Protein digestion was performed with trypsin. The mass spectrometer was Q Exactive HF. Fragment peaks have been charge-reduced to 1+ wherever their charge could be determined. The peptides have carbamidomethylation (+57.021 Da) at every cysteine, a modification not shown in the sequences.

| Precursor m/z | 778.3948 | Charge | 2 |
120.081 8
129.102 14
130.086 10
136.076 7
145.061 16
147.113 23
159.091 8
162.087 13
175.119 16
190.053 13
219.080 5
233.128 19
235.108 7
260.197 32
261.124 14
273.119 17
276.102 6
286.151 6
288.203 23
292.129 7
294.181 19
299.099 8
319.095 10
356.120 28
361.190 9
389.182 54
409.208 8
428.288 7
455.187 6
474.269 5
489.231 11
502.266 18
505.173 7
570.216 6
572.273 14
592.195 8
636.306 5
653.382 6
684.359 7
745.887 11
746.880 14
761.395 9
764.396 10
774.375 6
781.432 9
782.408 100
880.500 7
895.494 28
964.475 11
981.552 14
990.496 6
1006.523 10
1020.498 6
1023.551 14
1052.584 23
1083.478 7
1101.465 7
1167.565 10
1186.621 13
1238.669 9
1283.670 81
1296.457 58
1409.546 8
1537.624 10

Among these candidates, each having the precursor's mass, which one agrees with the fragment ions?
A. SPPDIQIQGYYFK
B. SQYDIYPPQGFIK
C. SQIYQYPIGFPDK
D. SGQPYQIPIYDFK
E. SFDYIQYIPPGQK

D. b and y ions that find a matching peak: 2 for A, 2 for B, 1 for C, 12 for D and 2 for E.

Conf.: 99%
Assigned peaks: 120.081 imm F, 129.102 y1-H2O, 130.086 y1-NH3, 136.076 imm Y, 145.061 b2, 147.113 y1, 273.119 b3, 294.181 y2, 389.182 internal QPY, 409.208 y3, 489.231 internal PIYD, 502.266 internal PYQI, 572.273 y4, 636.306 internal PIYDF, 764.396 y6-H2O, 774.375 b7, 782.408 y6, 895.494 y7, 1006.523 y8-NH3, 1023.551 y8, 1186.621 y9, 1283.670 y10